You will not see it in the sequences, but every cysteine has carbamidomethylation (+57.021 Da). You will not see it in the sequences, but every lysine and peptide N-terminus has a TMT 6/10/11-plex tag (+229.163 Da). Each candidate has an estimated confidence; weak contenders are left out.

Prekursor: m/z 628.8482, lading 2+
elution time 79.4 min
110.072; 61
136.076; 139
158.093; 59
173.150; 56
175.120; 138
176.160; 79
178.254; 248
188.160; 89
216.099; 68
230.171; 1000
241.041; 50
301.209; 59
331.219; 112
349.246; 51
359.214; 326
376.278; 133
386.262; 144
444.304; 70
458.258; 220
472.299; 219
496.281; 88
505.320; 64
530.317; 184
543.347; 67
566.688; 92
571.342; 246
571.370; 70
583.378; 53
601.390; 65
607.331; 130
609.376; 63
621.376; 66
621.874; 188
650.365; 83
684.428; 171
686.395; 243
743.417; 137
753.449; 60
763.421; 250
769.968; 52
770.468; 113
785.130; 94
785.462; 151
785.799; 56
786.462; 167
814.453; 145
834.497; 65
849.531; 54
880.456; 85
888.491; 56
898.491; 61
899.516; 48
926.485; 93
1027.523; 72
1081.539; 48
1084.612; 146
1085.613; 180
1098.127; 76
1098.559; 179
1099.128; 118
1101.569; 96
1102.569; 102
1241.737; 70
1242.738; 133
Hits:
* FTEVGYVGR (confidence 90%)
Modified residues: only the fixed ones | Chemical formula: C55[13C]4H90N13[15N]O16 | Monoisotopic mass: 1255.6764 Da | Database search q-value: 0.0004 | Protein: ATP-dependent protease ATPase subunit HslU (hslU, B8FRG8) | Species: Desulfitobacterium hafniense | Residues the ladder does not order: T2-E3, V4-G5, V7-G8
Ions assigned: 136.076 = immonium Y; 158.093 = y1-NH3; 175.120 = y1; 230.171 = tag ion; 349.246 = a1; 607.331 = b3; 650.365 = y6; 763.421 = b5; 880.456 = y8; 898.491 = a6; 926.485 = b6

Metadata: The biological source of the sample is Desulfitobacterium hafniense DCB-2. The sample: strain: DCB-2; material: cells; extract: OFF-Gel peptide fraction; fraction: 04. The protease here was trypsin. Fragmentation: HCD; instrument: Orbitrap Fusion Lumos.